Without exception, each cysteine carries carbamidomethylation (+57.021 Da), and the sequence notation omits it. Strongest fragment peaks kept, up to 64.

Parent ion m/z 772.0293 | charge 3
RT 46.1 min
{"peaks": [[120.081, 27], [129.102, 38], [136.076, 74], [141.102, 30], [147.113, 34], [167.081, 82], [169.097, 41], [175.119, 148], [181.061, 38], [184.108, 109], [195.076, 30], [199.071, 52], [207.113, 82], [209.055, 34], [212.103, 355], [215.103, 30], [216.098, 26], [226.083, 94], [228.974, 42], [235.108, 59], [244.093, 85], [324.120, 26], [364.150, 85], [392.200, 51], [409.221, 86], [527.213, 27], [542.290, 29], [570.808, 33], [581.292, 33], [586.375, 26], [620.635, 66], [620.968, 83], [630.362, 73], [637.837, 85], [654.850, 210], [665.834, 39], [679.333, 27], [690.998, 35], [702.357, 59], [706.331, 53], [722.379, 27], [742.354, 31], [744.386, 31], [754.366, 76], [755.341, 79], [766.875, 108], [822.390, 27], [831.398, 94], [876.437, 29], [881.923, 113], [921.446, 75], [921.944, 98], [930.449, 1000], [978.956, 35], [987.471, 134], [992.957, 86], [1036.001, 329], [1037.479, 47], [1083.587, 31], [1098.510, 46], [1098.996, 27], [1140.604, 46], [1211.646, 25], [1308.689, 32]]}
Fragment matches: 175.12 y1 +R | 706.33 y6 | 876.44 y8 +GI | 581.29 y10^2 +RE | 637.84 y11^2 +I | 702.36 y12^2 +E | 766.88 y13^2 +E | 831.40 y14^2 +E | 881.92 y15^2 +T | 930.45 y16^2 +P | 987.47 y17^2 +N | 1036.00 y18^2 +P | 691.00 y18^3 | 244.09 b2 +EN | 822.39 y14-H2O^2 | 921.45 y16-H2O^2 | 921.94 y16-NH3^2 | 978.96 y17-NH3^2 | 226.08 b2-H2O | 324.12 b3-NH3 | 216.10 a2 | 184.11 int(NP-CO) | 212.10 int(NP)
Putative peptide: ENPNPTEEEIREGISGNLCR (prob. 99%)
Modified residues: only the fixed ones
Theoretical neutral mass: 2313.0655 Da
Cleavages seen: 12 of 19
Observed mass: 2313.066 Da
Residues whose order the peaks leave open: E1-N2, R11-E12, G13-I14, S15-C19

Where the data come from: Sample conditions: organism: Metallosphaera javensis; material: whole cells; treatment: none (host monoculture). Digestion was done with trypsin. Mass spectrometer: Orbitrap Exploris 480. Fragmentation method: HCD.